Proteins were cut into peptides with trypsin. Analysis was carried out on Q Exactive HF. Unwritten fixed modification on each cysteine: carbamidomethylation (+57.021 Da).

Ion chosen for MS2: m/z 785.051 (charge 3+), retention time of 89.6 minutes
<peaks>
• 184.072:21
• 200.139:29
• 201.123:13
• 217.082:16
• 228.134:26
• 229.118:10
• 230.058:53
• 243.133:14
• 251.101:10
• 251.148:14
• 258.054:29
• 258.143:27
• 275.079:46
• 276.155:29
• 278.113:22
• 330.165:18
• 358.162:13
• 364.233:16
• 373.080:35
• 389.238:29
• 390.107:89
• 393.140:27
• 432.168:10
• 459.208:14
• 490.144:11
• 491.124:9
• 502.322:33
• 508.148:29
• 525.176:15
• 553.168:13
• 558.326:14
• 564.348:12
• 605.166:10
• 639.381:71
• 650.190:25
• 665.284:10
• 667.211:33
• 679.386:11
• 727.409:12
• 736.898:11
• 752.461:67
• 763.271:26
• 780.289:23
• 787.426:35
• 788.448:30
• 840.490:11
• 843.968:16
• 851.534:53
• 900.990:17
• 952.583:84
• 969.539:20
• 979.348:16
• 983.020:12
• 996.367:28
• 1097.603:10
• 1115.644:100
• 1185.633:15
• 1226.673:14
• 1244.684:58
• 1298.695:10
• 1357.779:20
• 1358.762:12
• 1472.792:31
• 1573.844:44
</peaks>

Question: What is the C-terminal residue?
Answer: Lysine (K).

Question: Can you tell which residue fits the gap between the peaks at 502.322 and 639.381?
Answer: Spacing 137.059 -> histidine (H), residue mass 137.059.

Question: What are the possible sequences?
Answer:
#1 CNDYNITDLEYTVLHLIEK (99%)

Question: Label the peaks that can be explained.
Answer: 276.155 is y2, 389.238 is y3, 502.322 is y4, 639.381 is y5, 752.461 is y6, 851.534 is y7, 952.583 is y8, 1115.644 is y9, 558.326 is y9^2, 1244.684 is y10, 1357.779 is y11, 679.386 is y11^2, 1472.792 is y12, 736.898 is y12^2, 1573.844 is y13, 787.426 is y13^2, 843.968 is y14^2, 900.990 is y15^2, 275.079 is b2, 390.107 is b3, 553.168 is b4, 667.211 is b5, 780.289 is b6, 996.367 is b8, 258.143 is y2-18, 1226.673 is y10-18, 258.054 is b2-17, 373.080 is b3-17, 650.190 is b5-17, 763.271 is b6-17, 979.348 is b8-17, 525.176 is a4, 200.139 is NI-28 internal, 201.123 is TV internal, 217.082 is TD internal, 228.134 is NI internal, 229.118 is DL internal, 243.133 is LE internal, 251.148 is LH internal, 278.113 is YN internal, 330.165 is ITD internal, 358.162 is DLE internal, 364.233 is LHL internal, 393.140 is NDY internal, 459.208 is TDLE internal

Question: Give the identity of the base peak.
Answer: m/z 1115.644 is assigned as y9, that is, the last 9 residues (YTVLHLIEK), charge 1+.